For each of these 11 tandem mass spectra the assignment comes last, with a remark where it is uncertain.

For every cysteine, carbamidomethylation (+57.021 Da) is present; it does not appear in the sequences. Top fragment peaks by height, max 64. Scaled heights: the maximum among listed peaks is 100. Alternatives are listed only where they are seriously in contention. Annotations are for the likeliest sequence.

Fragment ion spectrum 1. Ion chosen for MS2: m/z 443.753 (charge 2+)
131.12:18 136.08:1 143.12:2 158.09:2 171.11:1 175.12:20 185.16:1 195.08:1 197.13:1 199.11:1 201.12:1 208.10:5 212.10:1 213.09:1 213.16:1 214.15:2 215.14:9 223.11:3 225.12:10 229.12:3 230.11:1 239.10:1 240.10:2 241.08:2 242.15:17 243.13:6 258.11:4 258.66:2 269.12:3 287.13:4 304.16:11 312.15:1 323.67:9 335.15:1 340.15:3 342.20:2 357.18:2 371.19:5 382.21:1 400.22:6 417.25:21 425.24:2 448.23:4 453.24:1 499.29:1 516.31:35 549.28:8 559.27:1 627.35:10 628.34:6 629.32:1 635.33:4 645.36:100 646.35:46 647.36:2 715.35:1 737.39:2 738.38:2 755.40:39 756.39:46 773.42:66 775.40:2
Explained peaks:
- y1 +R, 175.12
- y2 +E, 304.16
- y3 +L, 417.25
- y4 +V, 516.31
- y4²⁺, 258.66
- y5 +E, 645.36
- y6 +Q, 773.42
- b2 +IQ, 242.15
- b3 +E, 371.19
- y1-NH3, 158.09
- y2-NH3, 287.13
- y3-NH3, 400.22
- y4-NH3, 499.29
- y5-H2O, 627.35
- y6-H2O, 755.40
- y6-NH3, 756.39
- b2-NH3, 225.12
- b4-NH3, 453.24
- a2, 214.15
- internal VL-CO, 185.16
- internal EV-CO, 201.12
- internal VL, 213.16
- internal LE-CO, 215.14
- internal EV, 229.12
- internal QE-CO, 230.11
- internal QE-H2O, 240.10
- internal LE, 243.13
- internal QE, 258.11
- internal EVL, 342.20
- internal QEV, 357.18
Plausible peptides:
1. IQEVLER (prob. 95%)

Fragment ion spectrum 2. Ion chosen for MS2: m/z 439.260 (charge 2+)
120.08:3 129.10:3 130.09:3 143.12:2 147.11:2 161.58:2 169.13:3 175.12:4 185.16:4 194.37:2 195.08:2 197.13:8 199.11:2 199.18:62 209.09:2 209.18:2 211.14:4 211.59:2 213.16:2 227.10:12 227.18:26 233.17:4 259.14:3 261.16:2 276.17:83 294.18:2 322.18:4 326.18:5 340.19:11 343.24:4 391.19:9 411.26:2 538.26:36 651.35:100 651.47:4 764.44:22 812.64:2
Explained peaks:
- y1 +R, 175.12
- y2 +T, 276.17
- y3 +D, 391.19
- y4 +F, 538.26
- y5 +L, 651.35
- y5²⁺, 326.18
- y6 +L, 764.44
- b2 +LL, 227.18
- y2-NH3, 259.14
- a2, 199.18
- internal LF-CO, 233.17
- internal LF, 261.16
- imm(F), 120.08
Plausible peptides:
1. LLLFDTR (prob. 95%)

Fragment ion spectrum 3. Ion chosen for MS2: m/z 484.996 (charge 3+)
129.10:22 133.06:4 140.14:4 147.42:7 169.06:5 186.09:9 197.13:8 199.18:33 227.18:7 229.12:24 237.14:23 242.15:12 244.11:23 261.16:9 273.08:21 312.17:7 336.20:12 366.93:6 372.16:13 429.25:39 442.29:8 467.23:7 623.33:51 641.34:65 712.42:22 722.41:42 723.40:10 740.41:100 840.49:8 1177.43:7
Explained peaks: no ion series assigned
Plausible peptides: unidentified

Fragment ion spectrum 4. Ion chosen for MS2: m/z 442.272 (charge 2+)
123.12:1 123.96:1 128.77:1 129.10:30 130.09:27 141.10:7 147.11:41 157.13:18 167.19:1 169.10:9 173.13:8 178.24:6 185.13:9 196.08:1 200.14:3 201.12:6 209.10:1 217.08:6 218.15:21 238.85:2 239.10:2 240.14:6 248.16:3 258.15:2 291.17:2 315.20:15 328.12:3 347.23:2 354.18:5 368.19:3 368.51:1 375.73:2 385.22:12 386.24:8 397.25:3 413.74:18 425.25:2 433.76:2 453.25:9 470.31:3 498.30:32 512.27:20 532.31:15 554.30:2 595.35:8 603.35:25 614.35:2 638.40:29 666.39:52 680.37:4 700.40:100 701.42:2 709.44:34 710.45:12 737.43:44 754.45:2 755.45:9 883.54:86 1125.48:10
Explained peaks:
- y1 +K, 147.11
- y2 +A, 218.15
- y4 +PA, 386.24
- y6 +DI, 614.35
- b3 +LRD, 385.22
- b4 +I, 498.30
- b5 +P, 595.35
- b6 +A, 666.39
- b7 +A, 737.43
- y1-H2O, 129.10
- y1-NH3, 130.09
- y2-H2O, 200.14
- y2-NH3, 201.12
- b3-NH3, 368.19
- a4, 470.31
- a6, 638.40
- a7, 709.44
- prec-NH3²⁺, 433.76
- prec, 883.54
- internal PAA, 240.14
Plausible peptides:
1. LRDIPAAK (prob. 90%)

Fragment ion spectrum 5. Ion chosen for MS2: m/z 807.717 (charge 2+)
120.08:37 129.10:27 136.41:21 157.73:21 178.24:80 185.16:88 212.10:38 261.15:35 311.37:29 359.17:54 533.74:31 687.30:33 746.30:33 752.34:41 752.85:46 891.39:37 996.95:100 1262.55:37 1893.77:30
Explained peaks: no ion series assigned
Plausible peptides: no peptide assigned

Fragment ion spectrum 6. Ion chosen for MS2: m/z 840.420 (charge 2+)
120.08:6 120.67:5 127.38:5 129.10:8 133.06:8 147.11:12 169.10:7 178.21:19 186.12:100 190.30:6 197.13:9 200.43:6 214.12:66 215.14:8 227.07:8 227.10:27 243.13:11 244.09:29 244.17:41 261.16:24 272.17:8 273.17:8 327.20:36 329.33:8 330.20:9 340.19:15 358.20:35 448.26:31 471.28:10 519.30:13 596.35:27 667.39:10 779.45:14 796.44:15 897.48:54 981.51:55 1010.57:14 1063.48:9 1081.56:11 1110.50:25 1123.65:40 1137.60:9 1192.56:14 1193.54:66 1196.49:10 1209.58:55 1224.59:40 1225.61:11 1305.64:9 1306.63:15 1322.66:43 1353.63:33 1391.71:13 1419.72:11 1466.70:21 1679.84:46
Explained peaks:
- y1 +K, 147.11
- y2 +P, 244.17
- y4 +GF, 448.26
- y5 +A, 519.30
- y7 +FI, 779.45
- y9 +SD, 981.51
- y11 +DQ, 1224.59
- y12 +E, 1353.63
- y13 +L, 1466.70
- b2 +NV, 214.12
- b3 +L, 327.20
- y1-H2O, 129.10
- a2, 186.12
- prec, 1679.84
- imm(F), 120.08
Plausible peptides:
1. NVLEDQSDFIAGFPK (prob. 98%)

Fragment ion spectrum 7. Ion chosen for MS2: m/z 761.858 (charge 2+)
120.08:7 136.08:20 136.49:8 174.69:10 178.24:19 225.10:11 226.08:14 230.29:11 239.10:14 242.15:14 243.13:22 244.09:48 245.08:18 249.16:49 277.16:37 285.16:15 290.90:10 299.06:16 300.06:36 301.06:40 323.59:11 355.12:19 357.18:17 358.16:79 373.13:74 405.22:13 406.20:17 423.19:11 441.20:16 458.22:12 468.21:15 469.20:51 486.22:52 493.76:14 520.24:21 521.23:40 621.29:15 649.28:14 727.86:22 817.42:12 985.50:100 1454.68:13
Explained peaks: no ion series assigned
Plausible peptides: unassigned

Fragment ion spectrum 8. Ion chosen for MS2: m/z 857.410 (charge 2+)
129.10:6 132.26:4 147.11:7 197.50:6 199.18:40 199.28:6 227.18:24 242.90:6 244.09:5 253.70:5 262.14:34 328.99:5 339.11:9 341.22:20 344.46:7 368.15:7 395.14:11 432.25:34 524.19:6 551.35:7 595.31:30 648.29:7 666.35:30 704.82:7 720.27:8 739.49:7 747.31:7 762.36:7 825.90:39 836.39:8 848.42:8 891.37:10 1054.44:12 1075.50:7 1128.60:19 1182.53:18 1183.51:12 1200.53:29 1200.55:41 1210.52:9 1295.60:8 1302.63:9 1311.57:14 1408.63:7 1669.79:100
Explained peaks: no ion series assigned
Plausible peptides: unknown

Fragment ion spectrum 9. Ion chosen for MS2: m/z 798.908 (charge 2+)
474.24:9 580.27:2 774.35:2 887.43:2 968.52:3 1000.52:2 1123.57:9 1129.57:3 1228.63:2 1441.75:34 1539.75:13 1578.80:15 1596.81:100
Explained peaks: no ion series assigned
Plausible peptides: not identified

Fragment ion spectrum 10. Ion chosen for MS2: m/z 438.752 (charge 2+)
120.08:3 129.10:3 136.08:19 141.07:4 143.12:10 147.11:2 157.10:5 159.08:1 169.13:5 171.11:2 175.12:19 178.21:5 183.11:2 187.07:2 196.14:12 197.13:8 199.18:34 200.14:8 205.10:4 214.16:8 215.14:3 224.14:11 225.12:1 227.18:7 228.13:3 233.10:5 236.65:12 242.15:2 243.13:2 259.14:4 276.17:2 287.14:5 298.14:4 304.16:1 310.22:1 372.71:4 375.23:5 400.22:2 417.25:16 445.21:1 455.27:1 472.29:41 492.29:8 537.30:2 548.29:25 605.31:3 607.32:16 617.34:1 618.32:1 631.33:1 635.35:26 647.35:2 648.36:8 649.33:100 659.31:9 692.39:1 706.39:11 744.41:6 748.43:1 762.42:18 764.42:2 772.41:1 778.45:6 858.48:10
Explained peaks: no ion series assigned
Plausible peptides: unidentified

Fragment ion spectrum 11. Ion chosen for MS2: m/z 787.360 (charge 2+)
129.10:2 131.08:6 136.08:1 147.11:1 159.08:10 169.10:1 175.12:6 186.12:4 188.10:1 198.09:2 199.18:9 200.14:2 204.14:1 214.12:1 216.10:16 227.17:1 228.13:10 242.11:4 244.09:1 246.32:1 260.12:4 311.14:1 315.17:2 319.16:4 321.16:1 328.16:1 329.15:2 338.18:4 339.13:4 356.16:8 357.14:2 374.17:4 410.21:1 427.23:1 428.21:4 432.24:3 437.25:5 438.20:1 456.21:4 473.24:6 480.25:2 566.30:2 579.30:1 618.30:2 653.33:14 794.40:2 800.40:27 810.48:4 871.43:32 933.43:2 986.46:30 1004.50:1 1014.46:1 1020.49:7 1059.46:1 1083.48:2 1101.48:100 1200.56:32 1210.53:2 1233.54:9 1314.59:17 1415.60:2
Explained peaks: no ion series assigned
Plausible peptides: unassigned

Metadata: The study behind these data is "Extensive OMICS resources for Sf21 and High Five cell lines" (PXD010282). Species listed for the study: Spodoptera frugiperda and Trichoplusia ni. Digested with trypsin. Processing: isotope clusters collapsed and converted to charge 1; other peaks left as measured.